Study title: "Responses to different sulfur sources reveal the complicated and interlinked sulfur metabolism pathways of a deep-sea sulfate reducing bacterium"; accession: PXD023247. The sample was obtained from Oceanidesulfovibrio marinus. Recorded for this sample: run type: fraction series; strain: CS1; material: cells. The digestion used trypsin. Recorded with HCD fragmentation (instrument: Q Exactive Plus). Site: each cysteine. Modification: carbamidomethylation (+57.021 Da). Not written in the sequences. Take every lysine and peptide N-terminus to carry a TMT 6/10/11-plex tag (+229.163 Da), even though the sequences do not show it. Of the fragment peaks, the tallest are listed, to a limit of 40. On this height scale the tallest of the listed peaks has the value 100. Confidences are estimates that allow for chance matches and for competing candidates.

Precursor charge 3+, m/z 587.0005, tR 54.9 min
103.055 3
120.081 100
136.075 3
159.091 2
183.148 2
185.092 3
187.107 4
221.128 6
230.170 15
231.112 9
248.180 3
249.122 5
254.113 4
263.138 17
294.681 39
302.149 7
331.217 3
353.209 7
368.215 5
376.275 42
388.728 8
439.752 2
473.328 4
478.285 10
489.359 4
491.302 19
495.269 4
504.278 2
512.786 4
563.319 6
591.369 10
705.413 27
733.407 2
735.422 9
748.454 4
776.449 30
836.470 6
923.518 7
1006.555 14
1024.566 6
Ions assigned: 120.081 imm(F), 221.128 int. FT-CO, 230.170 intact tag, 231.112 int. FT-H2O, 249.122 int. FT, 294.681 y3(2+), 331.217 b1, 368.215 y4(2+), 376.275 y1, 478.285 b2, 491.302 y2, 591.369 b3, 705.413 b4, 735.422 y4, 748.454 a5, 776.449 b5, 836.470 y5, 923.518 b6, 1006.555 b7-H2O, 1024.566 b7
Sequences that fit:
1) TFLNAFTFPDK | secure, 99%
PTMs: only the fixed ones; Chemical formula: C79[13C]8H129N15[15N]2O21; Precursor error: +2.2 ppm; Backbone bonds with an ion: 10 of 10